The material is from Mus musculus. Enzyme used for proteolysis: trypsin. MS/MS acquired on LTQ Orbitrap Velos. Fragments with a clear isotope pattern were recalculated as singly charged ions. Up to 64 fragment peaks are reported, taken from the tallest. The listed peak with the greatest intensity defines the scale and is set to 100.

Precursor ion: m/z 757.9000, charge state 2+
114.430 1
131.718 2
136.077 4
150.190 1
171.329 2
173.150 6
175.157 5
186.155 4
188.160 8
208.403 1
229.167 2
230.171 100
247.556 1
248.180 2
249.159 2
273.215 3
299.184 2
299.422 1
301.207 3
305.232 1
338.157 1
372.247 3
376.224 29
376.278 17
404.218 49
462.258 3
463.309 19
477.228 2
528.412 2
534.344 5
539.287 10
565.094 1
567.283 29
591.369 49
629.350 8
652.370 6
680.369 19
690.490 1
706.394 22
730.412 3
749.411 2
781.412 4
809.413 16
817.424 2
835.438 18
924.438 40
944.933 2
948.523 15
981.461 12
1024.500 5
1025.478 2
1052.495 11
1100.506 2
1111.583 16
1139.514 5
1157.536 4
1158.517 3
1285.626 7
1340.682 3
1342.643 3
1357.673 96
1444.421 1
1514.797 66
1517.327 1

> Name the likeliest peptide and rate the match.
[+229.1629]-C[+71.0371]YLEDGASK[+229.1629]
Match confidence: 0.99
Other candidates: nothing close

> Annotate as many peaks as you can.
230.17 whole tag, 1514.80 p, 404.22 b1, 591.37 y4, 924.44 b5, 376.22 a1, 567.28 b2, 706.39 y5, 680.37 b3, 463.31 y2, 835.44 y6, 376.28 y1, 1111.58 y8, 809.41 b4, 948.52 y7, 981.46 b6, 1052.50 b7, 539.29 a2, 652.37 a3, 1024.50 a7, 534.34 y3, 136.08 imm(Y), 781.41 a4, 817.42 y6-H2O

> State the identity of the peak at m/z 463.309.
The m/z 463.309 peak is y2, meaning the last 2 residues (SK), charge 1+.

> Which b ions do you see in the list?
b1, b2, b3, b4, b5, b6 and b7.

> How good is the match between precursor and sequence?
Calculation gives m/z 757.8999, hence an error of +0.1 ppm.

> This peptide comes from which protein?
Neuronal growth regulator 1 (Negr1, Q80Z24), residues 54 to 62.